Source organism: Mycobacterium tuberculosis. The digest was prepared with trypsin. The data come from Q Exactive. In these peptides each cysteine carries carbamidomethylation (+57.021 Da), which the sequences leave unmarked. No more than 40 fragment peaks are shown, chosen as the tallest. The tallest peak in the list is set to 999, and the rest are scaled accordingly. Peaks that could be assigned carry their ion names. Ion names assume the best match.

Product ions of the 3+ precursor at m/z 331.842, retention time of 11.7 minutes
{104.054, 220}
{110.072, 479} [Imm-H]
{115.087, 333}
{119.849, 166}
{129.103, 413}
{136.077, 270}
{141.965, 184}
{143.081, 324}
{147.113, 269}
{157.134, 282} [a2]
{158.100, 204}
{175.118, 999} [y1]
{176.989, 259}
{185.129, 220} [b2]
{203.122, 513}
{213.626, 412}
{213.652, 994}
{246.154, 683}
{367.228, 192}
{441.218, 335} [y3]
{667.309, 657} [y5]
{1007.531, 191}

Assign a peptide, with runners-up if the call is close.
1. LAAAPEHER	95%